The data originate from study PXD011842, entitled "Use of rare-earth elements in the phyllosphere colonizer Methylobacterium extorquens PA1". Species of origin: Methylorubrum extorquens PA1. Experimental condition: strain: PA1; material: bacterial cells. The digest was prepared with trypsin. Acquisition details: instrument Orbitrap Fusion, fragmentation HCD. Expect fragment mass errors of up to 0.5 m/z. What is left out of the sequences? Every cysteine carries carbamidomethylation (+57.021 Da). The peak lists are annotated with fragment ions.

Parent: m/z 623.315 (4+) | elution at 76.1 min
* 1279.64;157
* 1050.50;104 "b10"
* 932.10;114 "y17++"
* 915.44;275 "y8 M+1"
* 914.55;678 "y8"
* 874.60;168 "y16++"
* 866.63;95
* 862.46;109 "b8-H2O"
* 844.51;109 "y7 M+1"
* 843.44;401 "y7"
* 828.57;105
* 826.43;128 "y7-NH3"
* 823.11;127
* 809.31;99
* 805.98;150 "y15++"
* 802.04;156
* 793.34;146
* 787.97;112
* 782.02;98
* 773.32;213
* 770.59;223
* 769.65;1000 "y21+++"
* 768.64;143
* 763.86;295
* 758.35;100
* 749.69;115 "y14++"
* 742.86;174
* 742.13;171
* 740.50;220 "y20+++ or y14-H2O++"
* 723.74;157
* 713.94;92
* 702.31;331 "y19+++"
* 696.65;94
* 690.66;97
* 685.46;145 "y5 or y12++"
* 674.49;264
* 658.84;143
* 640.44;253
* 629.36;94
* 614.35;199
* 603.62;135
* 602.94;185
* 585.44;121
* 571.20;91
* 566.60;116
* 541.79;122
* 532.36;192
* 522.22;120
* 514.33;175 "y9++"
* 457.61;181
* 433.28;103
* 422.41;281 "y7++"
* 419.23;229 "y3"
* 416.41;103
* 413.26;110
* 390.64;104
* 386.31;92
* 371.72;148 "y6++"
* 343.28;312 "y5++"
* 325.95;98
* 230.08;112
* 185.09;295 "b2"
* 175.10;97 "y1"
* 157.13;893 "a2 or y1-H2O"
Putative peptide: ALSDLQDHLGALNDIATGHELMR
Posterior probability: 0.99
Mods: none | Chemical formula: C105H172N32O36S | Theoretical neutral mass: 2489.2333 Da | Bond coverage: 14 of 22 | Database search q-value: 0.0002